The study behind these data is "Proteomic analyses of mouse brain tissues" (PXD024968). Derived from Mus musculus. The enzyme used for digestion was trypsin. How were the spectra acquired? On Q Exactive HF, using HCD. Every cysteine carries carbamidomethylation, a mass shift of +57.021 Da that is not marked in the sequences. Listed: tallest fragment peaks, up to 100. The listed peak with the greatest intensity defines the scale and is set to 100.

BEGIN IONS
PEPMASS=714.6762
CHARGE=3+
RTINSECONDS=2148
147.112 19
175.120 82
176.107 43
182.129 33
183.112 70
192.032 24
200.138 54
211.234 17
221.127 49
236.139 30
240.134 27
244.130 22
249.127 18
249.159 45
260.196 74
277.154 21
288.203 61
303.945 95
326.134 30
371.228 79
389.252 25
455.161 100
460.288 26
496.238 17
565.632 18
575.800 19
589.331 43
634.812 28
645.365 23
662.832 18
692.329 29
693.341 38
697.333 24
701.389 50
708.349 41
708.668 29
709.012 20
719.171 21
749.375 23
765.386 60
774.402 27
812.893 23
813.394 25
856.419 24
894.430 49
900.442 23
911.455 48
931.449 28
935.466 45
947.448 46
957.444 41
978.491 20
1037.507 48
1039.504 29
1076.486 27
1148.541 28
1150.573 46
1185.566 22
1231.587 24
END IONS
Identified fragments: 175.120: y1, 288.203: y2, 765.386: y7, 701.389: y7-CH4SO, 221.127: a2, 894.430: y8, 947.448: b8, 693.341: parent-CH4SO+++, 708.668: parent-H2O+++, 1076.486: b9, 460.288: y4, 389.252: y3, 709.012: parent-NH3+++, 249.127: b2
Candidate: FTEGLRNEEATEGTM[+15.9949]ATLR - secure, 98%
Mods: oxidation on M15 | Formula: C88H144N26O34S | Mass error: +0.4 ppm | Cleavages seen: 9 of 18 | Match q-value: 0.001 | Neutral mass: 2141.007 Da | Residues whose order the peaks leave open: F1-T2, E3-E8, A10-T11, G13-M15